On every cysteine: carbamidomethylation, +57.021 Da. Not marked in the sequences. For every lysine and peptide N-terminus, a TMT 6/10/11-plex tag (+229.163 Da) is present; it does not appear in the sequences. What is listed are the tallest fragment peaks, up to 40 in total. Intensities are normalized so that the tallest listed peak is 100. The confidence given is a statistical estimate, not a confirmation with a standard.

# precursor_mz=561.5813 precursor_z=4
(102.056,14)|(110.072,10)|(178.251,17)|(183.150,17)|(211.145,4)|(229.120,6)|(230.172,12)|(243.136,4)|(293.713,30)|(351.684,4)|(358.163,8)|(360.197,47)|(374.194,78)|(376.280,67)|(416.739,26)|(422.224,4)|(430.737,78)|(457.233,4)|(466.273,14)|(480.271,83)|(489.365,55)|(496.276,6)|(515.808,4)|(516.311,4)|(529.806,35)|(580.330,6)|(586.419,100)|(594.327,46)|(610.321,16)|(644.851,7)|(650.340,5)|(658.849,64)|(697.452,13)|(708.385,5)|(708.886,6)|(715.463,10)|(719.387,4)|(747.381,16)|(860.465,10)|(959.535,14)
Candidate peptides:
  EHNHLVVEEVLEPLK - 0.99
Chemical formula: C96[13C]8H169N23[15N]2O29
Intensity explained: 86%
Protein match: Agmatinase (Dhaf_0178, B8FZG3)
Taxon: Desulfitobacterium hafniense
Stretches of unproven order: E1-H2
Fragment matches:
y1+ 376.28
y2+ 489.37
y3+ 586.42
y3++ 293.71
y4+ 715.46
b2+ 496.28
b3+ 610.32
b4+ 747.38
b4++ 374.19
b5+ 860.47
b5++ 430.74
b6+ 959.54
b6++ 480.27
b7++ 529.81
b8++ 594.33
b9++ 658.85
b10++ 708.39
y4-H2O+ 697.45
b5-NH3++ 422.22
b9-NH3++ 650.34
a4+ 719.39
int PL-CO 183.15
int PL 211.15
int VE 229.12
int LE 243.14
int VEE 358.16
int VVEE 457.23
imm(E) 102.06
imm(H) 110.07
tag ion 230.17
b10++ isotope 708.89

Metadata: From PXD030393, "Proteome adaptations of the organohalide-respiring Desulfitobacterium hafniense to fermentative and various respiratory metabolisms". Species sampled: Desulfitobacterium hafniense DCB-2. Conditions of this sample: strain: DCB-2; material: cells; extract: OFF-Gel peptide fraction; fraction: 03. The protein sample was treated with trypsin for digestion. Measured on Orbitrap Fusion Lumos (HCD).